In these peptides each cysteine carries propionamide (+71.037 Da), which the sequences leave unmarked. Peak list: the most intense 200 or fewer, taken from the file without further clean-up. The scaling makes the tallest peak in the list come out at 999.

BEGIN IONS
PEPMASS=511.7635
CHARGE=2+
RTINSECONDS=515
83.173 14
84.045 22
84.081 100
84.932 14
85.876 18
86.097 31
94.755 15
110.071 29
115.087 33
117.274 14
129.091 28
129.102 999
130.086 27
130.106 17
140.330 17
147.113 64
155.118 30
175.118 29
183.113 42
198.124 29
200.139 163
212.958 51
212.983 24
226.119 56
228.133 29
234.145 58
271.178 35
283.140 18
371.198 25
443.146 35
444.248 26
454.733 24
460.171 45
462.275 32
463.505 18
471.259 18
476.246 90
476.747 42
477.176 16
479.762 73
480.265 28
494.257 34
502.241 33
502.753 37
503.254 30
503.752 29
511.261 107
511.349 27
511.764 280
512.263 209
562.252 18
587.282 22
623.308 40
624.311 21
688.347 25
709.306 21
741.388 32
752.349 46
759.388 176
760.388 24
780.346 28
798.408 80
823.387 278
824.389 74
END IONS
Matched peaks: 147.113 is y(1) +K, 234.145 is y(2) +S, 623.308 is y(5) +EM[Oxidation]L, 752.349 is y(6) +E, 823.387 is y(7) +A, 476.246 is y(8)++ +K, 200.139 is b(2) +AK, 271.178 is b(3) +A, 129.102 is y(1)-H2O, 130.086 is y(1)-NH3, 688.347 is y(6)-CH4SO, 759.388 is y(7)-CH4SO, 444.248 is y(8)-CH4SO++, 183.113 is b(2)-NH3, 479.762 is prec-CH4SO++, 502.753 is prec-H2O++, 511.764 is prec++, 84.045 is immonium E-H2O, 84.081 is immonium K-NH3, 86.097 is immonium L/I, 130.106 is y(1)-H2O isotope, 476.747 is y(8)++ isotope, 480.265 is prec-CH4SO++ isotope, 503.254 is prec-H2O++ isotope, 503.752 is prec-H2O++ 2nd isotope, 512.263 is prec++ isotope, 624.311 is y(5) isotope, 760.388 is y(7)-CH4SO isotope, 824.389 is y(7) isotope
Leading candidate: AKAEEM[Oxidation]LSK
Reliability: almost certain
Lower-ranked matches: none close
Mods: oxidation on M6
Chemical formula: C42H75N11O16S
Monoisotopic mass: 1021.5114 Da
Mass error: +1.0 ppm
Share of listed intensity explained: 74%
Bond coverage: 6 of 8
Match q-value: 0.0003
Protein: Growth factor receptor-bound protein 2 (GRB2, Q3T0F9)
Location: 68-76
Taxon: Bos taurus
Neutral mass: 1021.512 Da

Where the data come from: Organism(s): Bos taurus. Sample conditions: strain: German Holstein; material: kidney cortex and medulla; medium: total mixed ration, 15% crude protein. Cleavage enzyme: trypsin. Instrument = Q Exactive HF.